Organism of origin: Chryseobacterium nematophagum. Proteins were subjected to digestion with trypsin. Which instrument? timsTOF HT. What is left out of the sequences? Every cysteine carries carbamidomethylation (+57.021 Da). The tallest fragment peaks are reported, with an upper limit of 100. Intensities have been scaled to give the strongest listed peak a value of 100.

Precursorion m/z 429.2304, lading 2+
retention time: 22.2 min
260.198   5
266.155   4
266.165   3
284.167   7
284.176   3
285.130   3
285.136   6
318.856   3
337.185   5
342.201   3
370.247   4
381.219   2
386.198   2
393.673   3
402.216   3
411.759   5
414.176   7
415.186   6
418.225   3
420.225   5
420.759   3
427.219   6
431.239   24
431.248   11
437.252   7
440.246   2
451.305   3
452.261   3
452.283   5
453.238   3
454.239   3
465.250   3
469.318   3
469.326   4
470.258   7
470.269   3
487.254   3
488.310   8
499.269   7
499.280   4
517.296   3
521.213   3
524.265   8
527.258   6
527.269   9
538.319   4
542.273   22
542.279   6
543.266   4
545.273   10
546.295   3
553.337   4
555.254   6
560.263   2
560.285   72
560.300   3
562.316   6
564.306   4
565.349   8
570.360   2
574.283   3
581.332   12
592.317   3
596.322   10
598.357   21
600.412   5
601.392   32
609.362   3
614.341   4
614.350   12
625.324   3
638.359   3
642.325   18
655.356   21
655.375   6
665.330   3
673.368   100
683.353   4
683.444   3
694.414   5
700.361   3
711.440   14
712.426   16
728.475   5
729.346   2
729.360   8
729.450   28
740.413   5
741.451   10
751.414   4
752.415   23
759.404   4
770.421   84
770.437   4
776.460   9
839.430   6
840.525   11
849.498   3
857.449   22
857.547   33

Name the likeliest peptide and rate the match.
- SPIEFHK, secure, 98%

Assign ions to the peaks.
{"284.18": "y2", "431.24": "y3", "560.29": "y4", "673.37": "y5", "337.19": "y5²⁺", "770.42": "y6", "427.22": "b4", "574.28": "b5", "542.27": "y4-H2O", "543.27": "y4-NH3", "655.36": "y5-H2O", "752.42": "y6-H2O", "546.30": "a5", "420.23": "precursor-H2O²⁺", "857.45": "precursor", "414.18": "int EFH", "487.25": "int PIEF", "527.26": "int IEFH"}